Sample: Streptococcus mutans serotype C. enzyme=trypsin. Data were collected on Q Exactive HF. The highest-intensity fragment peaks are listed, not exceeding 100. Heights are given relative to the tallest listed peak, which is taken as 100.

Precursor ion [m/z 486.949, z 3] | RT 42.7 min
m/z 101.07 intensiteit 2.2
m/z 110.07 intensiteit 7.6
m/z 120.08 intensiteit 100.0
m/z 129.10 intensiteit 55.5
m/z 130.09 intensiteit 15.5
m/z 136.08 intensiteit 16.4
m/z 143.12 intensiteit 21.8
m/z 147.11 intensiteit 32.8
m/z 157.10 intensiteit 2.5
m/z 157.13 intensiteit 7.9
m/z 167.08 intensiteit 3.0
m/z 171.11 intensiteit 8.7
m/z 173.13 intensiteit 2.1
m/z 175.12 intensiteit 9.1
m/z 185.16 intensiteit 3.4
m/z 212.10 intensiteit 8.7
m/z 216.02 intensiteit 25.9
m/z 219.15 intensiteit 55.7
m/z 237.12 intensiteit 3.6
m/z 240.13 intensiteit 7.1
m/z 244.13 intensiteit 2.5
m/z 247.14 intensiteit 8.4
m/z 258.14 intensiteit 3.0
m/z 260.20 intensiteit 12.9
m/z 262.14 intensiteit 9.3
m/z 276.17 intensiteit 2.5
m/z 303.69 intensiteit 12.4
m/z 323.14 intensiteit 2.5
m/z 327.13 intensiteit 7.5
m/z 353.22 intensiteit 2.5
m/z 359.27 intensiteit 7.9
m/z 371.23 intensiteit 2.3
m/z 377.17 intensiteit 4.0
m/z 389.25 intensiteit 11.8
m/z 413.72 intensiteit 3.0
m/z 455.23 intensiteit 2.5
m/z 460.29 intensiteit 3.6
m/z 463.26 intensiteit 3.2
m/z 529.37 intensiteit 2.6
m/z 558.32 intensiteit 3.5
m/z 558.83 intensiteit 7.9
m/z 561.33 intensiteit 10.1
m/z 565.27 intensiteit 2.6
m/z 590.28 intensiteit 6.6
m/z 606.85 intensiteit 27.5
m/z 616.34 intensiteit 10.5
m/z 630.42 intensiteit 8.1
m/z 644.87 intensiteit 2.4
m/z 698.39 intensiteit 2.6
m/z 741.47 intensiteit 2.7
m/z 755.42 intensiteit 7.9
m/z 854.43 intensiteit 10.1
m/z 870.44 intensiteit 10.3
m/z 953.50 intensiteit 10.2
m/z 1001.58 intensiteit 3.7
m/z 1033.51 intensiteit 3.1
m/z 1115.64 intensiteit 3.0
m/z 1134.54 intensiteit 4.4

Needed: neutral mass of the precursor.
1457.825 Da, from (m/z − 1.00728) × 3.

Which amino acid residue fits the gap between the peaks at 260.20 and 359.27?
The match is valine (V): gap 99.07, residue mass 99.07.

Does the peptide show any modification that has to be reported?
No modifications to list.

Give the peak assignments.
147.11 y1 +K, 260.20 y2 +I, 359.27 y3 +V, 529.37 y5 +GI, 630.42 y6 +T, 1115.64 y10, 558.32 y10(2+), 606.85 y11(2+) +P, 247.14 b2 +VF, 129.10 y1-H2O, 130.09 y1-NH3, 371.23 y7-NH3(2+), 219.15 a2, 143.12 int(GI-CO), 171.11 int(GI), 212.10 int(PN), 244.13 int(DK), 327.13 int(PND), 455.23 int(PNDK), 101.07 imm(Q), 120.08 imm(F)

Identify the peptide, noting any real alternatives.
VFPNDKQTGIVIK
Reliability: 99%

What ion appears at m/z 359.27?
m/z 359.27 is identified as y3, representing the last 3 residues (VIK), charge 1+.

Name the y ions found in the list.
y1, y2, y3, y5, y6, y10 and y11.

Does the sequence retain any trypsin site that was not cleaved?
1 found, after K6.